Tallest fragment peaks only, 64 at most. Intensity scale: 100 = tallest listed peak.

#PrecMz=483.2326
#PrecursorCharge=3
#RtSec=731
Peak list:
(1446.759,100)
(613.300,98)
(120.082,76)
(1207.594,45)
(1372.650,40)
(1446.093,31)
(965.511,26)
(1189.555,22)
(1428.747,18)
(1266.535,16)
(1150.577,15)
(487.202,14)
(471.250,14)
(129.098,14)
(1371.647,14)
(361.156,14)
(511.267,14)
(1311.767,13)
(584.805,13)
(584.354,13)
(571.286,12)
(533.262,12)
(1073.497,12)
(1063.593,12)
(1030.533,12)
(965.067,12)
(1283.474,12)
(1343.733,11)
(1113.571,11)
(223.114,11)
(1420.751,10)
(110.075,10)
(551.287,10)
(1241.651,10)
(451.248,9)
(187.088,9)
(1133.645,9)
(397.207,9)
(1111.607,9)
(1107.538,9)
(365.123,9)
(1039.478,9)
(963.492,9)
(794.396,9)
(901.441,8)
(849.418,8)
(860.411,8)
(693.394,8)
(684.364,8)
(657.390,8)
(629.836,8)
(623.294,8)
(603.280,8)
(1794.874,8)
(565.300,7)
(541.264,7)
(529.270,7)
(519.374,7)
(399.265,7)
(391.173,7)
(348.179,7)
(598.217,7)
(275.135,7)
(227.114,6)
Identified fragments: 110.075 immonium H, 120.082 immonium F, 223.114 y2, 471.250 b4, 541.264 b10++, 584.354 b5, 584.805 b11++, 603.280 y12++, 613.300 b12++, 1150.577 b11-H2O, 1207.594 b12-H2O, 1372.650 b13
Suggested sequence: KNLDLHGSTDSGFG (prob. 0.99)
PTMs: none | Chemical formula: C61H94N18O23 | Precursor mass error: +1.4 ppm | Explained intensity: 35% | Residues whose order the peaks leave open: K1-N2, L3-D4, H6-D10

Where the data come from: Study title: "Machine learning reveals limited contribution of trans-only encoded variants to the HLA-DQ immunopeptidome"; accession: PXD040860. Source species: Homo sapiens. Experimental condition: run type: fraction series; strain: IHW09063; material: HLA-homozygous B lymphoblastoid cells; medium: RPMI with 15% fetal bovine serum and sodium pyruvate; extract: HLA-DQ-bound peptides (SPVL3 antibody affinity eluate); fraction: RP-HPLC fraction 18. No protease step here; the peptides were measured undigested. Run on TripleTOF 5600.